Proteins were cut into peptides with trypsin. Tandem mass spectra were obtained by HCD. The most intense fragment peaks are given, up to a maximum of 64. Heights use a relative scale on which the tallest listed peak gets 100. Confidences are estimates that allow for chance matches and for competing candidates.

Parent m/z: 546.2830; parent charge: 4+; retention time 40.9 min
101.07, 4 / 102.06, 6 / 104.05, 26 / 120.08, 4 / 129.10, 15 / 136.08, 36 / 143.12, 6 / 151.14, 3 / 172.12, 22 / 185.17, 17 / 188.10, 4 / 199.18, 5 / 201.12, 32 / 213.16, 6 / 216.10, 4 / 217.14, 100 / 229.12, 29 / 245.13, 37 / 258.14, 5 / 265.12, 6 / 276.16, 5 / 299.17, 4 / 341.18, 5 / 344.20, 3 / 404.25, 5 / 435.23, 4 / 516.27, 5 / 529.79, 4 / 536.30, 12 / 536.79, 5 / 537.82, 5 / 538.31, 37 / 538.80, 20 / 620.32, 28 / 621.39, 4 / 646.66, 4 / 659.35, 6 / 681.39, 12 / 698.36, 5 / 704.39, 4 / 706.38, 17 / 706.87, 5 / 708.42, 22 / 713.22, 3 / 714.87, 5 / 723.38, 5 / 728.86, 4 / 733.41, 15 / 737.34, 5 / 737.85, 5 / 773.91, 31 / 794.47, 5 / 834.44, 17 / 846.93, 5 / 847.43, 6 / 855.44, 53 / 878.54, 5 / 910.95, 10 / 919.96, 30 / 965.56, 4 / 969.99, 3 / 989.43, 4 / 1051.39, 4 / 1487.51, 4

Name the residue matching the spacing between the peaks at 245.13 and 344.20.
Gap of 99.07 observed, consistent with residue mass 99.07 for valine (V).

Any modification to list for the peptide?
No, there is none to report.

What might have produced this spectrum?
MLVEYTQNQKDVLSEKEK - 99%

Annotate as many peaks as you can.
101.07 (imm(Q)); 102.06 (imm(E)); 104.05 (imm(M)); 129.10 (y1-H2O); 136.08 (imm(Y)); 185.17 (internal LV-CO); 201.12 (internal LS); 213.16 (internal LV); 217.14 (a2); 229.12 (internal VE); 245.13 (b2); 258.14 (y2-H2O); 265.12 (internal YT); 276.16 (y2); 344.20 (b3); 404.25 (y3); 516.27 (y13 3+); 529.79 (y9-NH3 2+); 538.31 (y9 2+); 620.32 (y5); 646.66 (y16 3+); 659.35 (y11 2+); 714.87 (y12-NH3 2+); 723.38 (y12 2+); 733.41 (y6); 737.34 (b6); 773.91 (y13 2+); 846.93 (y14-NH3 2+); 847.43 (y14-NH3 2+ iso1); 855.44 (y14 2+); 910.95 (y15-H2O 2+); 919.96 (y15 2+)